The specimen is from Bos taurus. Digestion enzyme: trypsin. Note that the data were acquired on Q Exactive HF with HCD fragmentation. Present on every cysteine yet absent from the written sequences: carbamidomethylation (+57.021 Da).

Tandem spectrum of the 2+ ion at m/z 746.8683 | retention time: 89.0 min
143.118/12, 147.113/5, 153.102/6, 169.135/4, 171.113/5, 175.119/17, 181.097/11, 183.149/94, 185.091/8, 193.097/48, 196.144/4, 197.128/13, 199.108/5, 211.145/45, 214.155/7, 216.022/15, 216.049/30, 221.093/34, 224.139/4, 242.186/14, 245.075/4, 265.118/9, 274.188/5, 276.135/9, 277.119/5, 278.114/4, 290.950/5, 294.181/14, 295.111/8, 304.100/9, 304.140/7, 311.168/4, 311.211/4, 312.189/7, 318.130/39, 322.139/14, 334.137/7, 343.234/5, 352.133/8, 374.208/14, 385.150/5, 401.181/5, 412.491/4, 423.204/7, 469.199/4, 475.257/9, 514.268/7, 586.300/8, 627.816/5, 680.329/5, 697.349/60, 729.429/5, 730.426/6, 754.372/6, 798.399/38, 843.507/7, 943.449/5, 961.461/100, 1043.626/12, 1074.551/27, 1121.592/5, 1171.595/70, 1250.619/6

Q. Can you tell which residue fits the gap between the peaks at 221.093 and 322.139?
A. Spacing 101.046 -> threonine (T), residue mass 101.048.

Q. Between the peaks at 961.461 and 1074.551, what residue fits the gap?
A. It works out to 113.090, which fits leucine or isoleucine (L/I) (residue mass 113.084).

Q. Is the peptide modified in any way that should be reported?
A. No, none to report.

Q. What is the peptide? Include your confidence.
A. GYTPIYTPFFMR
Match probability: 99%

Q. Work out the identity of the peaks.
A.
ion	m/z
internal TP-28	171.113
y1	175.119
internal TP-18	181.097
internal PI-28	183.149
a2	193.097
internal TP	199.108
internal PI	211.145
b2	221.093
internal YT	265.118
internal TPI-18	294.181
internal TPI	312.189
b3	322.139
internal PIY	374.208
b4-18	401.181
internal YTPI	475.257
b5-18	514.268
y9^2	586.300
y10-18^2	627.816
y5-17	680.329
y5	697.349
y6	798.399
y7-18	943.449
y7	961.461
y8	1074.551
y9	1171.595